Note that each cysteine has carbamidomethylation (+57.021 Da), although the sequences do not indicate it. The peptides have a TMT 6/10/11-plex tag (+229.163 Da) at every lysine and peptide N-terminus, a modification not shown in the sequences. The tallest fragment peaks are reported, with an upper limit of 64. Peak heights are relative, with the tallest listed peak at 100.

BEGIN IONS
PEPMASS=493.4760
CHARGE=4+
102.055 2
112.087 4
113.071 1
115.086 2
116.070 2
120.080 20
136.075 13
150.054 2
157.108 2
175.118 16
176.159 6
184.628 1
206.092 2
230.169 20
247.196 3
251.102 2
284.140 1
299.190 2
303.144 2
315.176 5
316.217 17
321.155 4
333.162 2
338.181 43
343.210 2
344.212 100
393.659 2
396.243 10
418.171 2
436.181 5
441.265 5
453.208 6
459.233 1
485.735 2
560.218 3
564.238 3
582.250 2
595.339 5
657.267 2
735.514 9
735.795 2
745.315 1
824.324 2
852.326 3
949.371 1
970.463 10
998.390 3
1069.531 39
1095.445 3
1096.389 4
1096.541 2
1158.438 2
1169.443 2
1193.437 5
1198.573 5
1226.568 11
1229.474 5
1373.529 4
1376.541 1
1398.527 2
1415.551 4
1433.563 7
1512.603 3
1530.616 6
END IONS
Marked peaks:
y1: 175.118
y2: 338.181
y3: 453.208
y4: 582.250
y5: 745.315
y8: 1158.438
y9: 1229.474
y10: 1376.541
y11: 1433.563
y12: 1530.616
b1: 344.212
b2: 441.265
b4: 595.339
b9: 1226.568
y1-H2O: 157.108
y2-NH3: 321.155
y3-NH3: 436.181
y4-H2O: 564.238
y11-H2O: 1415.551
y12-H2O: 1512.603
a1: 316.217
a9: 1198.573
immonium E: 102.055
immonium R-NH3: 112.087
immonium F: 120.080
immonium Y: 136.075
intact tag: 230.169
First choice: NPPGFAFVEYEDYR + a calcium ion in place of two protons (+37.947 Da) (site open)
Est. probability: 0.90
Taxon: Nematostella vectensis
Measured neutral mass: 1969.875 Da

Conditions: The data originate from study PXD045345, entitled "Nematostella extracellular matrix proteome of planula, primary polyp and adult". The sample analysed here came from Nematostella vectensis. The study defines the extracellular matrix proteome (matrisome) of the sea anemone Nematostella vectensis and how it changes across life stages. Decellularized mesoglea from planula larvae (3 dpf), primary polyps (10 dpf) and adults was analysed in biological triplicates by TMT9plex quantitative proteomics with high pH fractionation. Sample details: material: decellularized mesoglea (extracellular matrix). The peptides result from digestion with trypsin. The peptides were measured on Q Exactive.